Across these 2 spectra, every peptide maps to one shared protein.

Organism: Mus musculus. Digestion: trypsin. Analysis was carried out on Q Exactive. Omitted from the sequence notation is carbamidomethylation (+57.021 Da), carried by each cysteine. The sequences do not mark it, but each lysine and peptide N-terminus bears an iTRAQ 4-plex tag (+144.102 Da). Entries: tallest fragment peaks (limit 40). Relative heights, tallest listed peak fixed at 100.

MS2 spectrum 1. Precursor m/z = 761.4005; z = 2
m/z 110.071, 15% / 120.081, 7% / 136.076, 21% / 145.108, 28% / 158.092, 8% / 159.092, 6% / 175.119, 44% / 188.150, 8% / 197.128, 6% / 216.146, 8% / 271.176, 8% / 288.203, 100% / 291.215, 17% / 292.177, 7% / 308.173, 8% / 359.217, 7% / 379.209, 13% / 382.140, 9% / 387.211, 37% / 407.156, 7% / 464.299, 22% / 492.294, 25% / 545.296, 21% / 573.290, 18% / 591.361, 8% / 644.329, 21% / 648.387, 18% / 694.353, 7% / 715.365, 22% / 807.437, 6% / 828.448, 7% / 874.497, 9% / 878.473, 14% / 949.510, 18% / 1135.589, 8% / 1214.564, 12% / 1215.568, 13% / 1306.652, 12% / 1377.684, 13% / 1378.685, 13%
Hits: {"AGNWAAIYQDIR": 0.99}
Interpreted peaks: 136.076 = Y immonium, 145.108 = tag ion, 158.092 = y1-NH3, 159.092 = W immonium, 175.119 = y1, 188.150 = a1, 216.146 = b1, 271.176 = y2-NH3, 288.203 = y2, 359.217 = a3, 387.211 = b3, 407.156 = int. YQD, 545.296 = a4, 573.290 = b4, 644.329 = b5, 694.353 = y5, 715.365 = b6, 807.437 = y6, 828.448 = b7, 878.473 = y7, 949.510 = y8, 1135.589 = y9, 1306.652 = y11

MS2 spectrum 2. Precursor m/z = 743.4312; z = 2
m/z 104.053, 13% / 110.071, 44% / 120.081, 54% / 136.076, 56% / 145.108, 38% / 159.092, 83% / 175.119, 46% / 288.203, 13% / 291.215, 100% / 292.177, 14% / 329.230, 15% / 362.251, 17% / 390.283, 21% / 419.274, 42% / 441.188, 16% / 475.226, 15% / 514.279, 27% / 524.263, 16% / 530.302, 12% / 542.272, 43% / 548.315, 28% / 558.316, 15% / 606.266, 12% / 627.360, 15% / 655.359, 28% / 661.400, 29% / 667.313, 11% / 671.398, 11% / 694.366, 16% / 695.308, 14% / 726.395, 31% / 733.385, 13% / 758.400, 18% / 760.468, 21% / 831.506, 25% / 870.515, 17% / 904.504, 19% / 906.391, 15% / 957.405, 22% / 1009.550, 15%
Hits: {"FSYLAVIEGAK": 0.99}
Interpreted peaks: 120.081 = F immonium, 136.076 = Y immonium, 145.108 = tag ion, 291.215 = y1, 292.177 = b1, 362.251 = y2, 419.274 = y3, 514.279 = a3, 524.263 = b3-H2O, 530.302 = y4-H2O, 542.272 = b3, 548.315 = y4, 627.360 = a4, 655.359 = b4, 661.400 = y5, 726.395 = b5, 760.468 = y6, 831.506 = y7

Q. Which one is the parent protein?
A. Tyrosine-protein phosphatase non-receptor type 1 (Ptpn1, P35821).

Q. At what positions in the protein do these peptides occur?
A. AGNWAAIYQDIR (13-24), FSYLAVIEGAK (269-279).

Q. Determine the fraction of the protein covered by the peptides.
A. Coverage: 23 of 432 residues, 5%.